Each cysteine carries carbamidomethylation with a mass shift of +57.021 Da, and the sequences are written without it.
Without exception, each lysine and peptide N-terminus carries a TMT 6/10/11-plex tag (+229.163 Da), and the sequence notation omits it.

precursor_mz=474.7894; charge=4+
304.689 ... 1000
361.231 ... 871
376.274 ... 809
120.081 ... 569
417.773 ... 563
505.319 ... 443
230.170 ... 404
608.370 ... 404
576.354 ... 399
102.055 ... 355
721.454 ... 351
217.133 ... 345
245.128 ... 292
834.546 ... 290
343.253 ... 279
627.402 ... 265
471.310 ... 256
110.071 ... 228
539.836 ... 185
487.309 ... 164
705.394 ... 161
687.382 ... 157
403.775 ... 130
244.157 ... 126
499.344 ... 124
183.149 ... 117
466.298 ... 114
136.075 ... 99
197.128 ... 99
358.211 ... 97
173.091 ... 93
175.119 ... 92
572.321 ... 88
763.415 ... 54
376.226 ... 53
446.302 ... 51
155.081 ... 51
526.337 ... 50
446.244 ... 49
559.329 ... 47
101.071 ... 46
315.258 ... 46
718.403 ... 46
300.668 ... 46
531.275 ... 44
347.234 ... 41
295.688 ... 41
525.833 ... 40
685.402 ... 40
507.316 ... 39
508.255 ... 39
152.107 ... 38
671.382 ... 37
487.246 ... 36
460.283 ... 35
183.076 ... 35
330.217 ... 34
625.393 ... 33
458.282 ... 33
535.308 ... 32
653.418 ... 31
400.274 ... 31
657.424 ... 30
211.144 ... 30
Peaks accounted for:
ion	m/z
imm E	102.055
imm H	110.071
imm F	120.081
internal-IP-CO	183.149
internal-IP	211.144
internal-PF-CO	217.133
cleaved tag	230.170
y2-H2O++	244.157
internal-PF	245.128
b4++	304.689
internal-IPF	358.211
b5++	361.231
y1	376.274
b2	400.274
b6++	417.773
b7++	466.298
b3	471.310
y2-H2O	487.309
y2	505.319
b8++	539.836
y3-NH3	559.329
y3	576.354
b4	608.370
y4-H2O	687.382
y4	705.394
b5	721.454
Interpretation: AVAHLIPFIEAEK
Certainty: 99%
Other contenders: n/a
PTMs: only the fixed ones
Theoretical neutral mass: 1895.1286 Da
Precursor error: -0.1 ppm
Intensity explained: 76%
Bond coverage: 11 of 12
Measured neutral mass: 1895.128 Da
Order not shown by the fragments: A1-V2

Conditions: The sample material stems from Qipengyuania flava. Experimental condition: strain: 21-3; genome: CP032228; material: cells; genotype: wild type; medium: 2216E marine broth in artificial seawater. Digestion: trypsin. For these measurements the instrument was Q Exactive Plus and fragmentation was done by HCD.